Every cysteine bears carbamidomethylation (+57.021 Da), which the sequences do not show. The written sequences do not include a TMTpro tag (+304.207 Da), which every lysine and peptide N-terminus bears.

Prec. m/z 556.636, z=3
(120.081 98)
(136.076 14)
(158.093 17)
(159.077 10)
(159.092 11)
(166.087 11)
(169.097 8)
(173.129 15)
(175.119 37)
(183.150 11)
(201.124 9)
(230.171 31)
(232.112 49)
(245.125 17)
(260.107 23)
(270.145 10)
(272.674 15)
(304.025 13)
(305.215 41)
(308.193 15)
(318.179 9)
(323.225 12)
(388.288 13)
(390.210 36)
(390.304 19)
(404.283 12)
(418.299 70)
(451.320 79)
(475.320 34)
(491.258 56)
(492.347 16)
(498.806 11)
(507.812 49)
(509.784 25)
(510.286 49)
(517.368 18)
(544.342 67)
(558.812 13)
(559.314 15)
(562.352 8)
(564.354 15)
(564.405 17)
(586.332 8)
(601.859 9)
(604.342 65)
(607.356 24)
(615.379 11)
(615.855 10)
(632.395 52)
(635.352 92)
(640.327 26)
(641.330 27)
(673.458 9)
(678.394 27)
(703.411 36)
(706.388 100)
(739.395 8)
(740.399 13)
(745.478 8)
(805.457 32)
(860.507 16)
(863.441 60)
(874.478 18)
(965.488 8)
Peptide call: LGCAVCVLTGASR - 0.99
Modified residues: only the fixed ones | Elemental formula: C63[13C]7H123N19[15N]2O21S2 | Calculated monoisotopic mass: 1666.8819 Da | Protein: Sepiapterin reductase (Spr, P18297) | Protein's organism: Rattus norvegicus | Neutral mass: 1666.886 Da
Annotation: 175.119 is y1; 390.210 is y4; 491.258 is y5; 604.342 is y6; 703.411 is y7; 863.441 is y8; 418.299 is b1; 475.320 is b2; 635.352 is b3; 706.388 is b4; 805.457 is b5; 965.488 is b6; 158.093 is y1-NH3; 245.125 is y2-NH3; 586.332 is y6-H2O; 390.304 is a1; 607.356 is a3; 678.394 is a4; 159.077 is internal TG; 232.112 is internal VC-CO; 260.107 is internal VC; 305.215 is intact tag

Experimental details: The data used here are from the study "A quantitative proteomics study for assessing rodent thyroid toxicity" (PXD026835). Sample source (organism): Rattus norvegicus. Tissue lysed in RIPA buffer with inhibitors; SP3 digestion with trypsin; TMTpro 16-plex labelling; two fractions; nano-LC (UltiMate 3000, NanoMate ESI) on Q Exactive HF, top-15 data-dependent acquisition. Conditions of this sample: strain: Wistar (RjHan:WI), male; material: liver; fraction: 1. The proteins were cleaved with trypsin. For these measurements the instrument was Q Exactive HF and fragmentation was done by HCD.